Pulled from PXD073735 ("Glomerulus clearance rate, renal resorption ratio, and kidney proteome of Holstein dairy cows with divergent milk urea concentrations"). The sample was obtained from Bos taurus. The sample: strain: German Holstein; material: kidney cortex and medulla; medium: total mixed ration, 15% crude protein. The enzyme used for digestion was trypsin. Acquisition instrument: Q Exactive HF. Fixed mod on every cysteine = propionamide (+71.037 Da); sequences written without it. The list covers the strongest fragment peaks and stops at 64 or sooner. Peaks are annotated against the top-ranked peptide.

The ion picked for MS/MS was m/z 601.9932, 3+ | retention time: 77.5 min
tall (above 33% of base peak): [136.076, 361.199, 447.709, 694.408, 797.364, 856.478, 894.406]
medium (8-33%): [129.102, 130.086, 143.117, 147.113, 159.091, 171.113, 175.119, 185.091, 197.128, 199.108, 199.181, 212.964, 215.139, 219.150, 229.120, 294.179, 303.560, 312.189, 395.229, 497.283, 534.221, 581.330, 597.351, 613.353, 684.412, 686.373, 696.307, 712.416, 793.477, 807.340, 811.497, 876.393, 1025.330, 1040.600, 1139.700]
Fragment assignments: 175.12: y1 +R | 361.20: y2 +W | 696.31: y5 +GYD | 797.36: y6 +T | 894.41: y7 +P | 447.71: y7^2+ | 312.19: b3 +LPT | 613.35: b6 +ITS | 712.42: b7 +V | 811.50: b8 +V | 876.39: y7-H2O | 294.18: b3-H2O | 694.41: b7-H2O | 793.48: b8-H2O | 171.11: int PT-CO | 197.13: int VP | 199.11: int PT | 215.14: int TI | 534.22: int PTGYD | 136.08: imm Y | 159.09: imm W
Peptide: LPTITSVVVPTGYDWR
Probability correct: 98%
Modifications: none
Elemental formula: C84H130N20O24
Backbone bonds with an ion: 9 of 15
Measured neutral mass: 1802.958 Da
Residues the ladder does not order: L1-T3, I4-S6, G12-D14